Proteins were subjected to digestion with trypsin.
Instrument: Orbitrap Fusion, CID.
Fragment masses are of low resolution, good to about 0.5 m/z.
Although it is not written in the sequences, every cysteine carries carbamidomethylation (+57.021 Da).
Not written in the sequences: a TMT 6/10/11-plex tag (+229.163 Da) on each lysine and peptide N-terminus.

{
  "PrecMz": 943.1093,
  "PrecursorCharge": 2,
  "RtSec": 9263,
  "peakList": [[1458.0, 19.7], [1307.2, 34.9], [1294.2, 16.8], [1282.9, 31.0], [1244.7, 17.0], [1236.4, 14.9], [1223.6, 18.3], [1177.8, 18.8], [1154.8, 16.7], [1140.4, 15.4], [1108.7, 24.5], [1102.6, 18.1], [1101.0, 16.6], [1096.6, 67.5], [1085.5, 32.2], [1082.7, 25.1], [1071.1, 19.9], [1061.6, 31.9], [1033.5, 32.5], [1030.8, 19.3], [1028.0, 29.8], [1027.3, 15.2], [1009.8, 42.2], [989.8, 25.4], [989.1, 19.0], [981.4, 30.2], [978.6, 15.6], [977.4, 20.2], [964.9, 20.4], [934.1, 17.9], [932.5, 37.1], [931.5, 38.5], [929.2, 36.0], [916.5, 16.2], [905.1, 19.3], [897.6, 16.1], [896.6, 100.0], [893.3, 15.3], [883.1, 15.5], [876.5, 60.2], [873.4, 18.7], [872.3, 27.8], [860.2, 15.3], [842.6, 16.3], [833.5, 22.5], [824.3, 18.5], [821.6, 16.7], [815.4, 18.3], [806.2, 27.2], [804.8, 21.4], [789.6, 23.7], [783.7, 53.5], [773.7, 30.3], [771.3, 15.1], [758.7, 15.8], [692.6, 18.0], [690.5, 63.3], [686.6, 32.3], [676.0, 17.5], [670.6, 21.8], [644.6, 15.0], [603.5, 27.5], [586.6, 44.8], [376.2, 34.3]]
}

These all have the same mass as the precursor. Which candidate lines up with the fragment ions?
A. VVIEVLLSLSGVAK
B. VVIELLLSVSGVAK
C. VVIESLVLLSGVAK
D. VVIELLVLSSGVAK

Select B (VVIELLLSVSGVAK). Matching the b and y ions to the spectrum gives 8 for A, 14 for B, 8 for C and 11 for D.

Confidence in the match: near certain
Peak labels: [(896.6, "b6"), (1096.6, "b8"), (690.5, "y5"), (876.5, "y7"), (783.7, "b5"), (1009.8, "b7"), (376.2, "y1"), (1282.9, "b10"), (603.5, "y4"), (989.8, "y8"), (789.6, "y6"), (670.6, "b4"), (1458.0, "y12"), (1177.8, "b9-H2O"), (1102.6, "y9"), (934.1, "precursor-H2O(2+)"), (897.6, "b6 M+1")]